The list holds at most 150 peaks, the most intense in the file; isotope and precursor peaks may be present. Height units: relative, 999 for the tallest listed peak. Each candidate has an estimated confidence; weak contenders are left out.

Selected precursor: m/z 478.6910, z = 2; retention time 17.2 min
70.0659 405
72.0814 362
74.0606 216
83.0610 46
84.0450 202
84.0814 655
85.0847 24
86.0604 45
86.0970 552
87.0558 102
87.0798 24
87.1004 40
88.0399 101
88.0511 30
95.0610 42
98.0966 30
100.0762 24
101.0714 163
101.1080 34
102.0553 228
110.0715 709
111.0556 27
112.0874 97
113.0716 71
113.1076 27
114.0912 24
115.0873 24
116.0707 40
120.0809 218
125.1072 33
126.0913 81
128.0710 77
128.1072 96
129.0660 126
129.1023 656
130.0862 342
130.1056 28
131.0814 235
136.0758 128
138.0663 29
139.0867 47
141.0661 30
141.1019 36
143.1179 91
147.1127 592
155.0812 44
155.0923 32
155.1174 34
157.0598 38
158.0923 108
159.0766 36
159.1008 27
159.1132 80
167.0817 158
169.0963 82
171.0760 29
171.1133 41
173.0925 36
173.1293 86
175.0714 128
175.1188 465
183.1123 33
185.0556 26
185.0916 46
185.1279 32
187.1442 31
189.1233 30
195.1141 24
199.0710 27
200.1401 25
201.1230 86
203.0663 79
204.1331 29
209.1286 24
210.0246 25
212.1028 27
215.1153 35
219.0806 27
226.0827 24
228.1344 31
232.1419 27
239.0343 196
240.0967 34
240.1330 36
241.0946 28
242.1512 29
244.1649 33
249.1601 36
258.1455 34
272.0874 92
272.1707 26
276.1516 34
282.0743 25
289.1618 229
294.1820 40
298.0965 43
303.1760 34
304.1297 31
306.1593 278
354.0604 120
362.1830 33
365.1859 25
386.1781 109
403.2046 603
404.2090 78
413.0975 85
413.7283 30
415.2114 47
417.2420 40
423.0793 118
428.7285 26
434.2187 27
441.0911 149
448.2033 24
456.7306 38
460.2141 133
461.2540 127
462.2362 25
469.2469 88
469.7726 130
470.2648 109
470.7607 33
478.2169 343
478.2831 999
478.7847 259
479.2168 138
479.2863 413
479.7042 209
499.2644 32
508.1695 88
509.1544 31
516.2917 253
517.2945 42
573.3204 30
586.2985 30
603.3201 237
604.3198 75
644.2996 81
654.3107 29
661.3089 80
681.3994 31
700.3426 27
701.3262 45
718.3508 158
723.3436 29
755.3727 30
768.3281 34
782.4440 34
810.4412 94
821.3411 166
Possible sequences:
1. SC(triox)DSLNNR (90%)
Chemical formula: C33H57N13O18S | Monoisotopic mass: 955.3665 Da | Backbone bonds with an ion: 6 of 7 | Protein's organism: Homo sapiens | Stretches of unproven order: S1-C2
Fragment assignments:
86.10  Imm-L/I
87.06  Imm-N
87.10  Imm-L/I+i
88.04  Imm-D
112.09  Imm-R-NH3
158.09  y1-NH3
175.12  y1
239.03  b2
289.16  y2
354.06  b3
386.18  y3-NH3
403.20  y3
404.21  y3+i
413.10  a4
423.08  b4-H2O
441.09  b4
499.26  y4-NH3
516.29  y4
517.29  y4+i
586.30  y5-NH3
603.32  y5
604.32  y5+i
700.34  y6-H2O
701.33  y6-NH3
718.35  y6

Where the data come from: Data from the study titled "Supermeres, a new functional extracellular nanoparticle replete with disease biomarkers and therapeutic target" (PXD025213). Organism of origin: Homo sapiens. The protease used was trypsin. Fragmentation by HCD; spectra measured on Q Exactive Plus.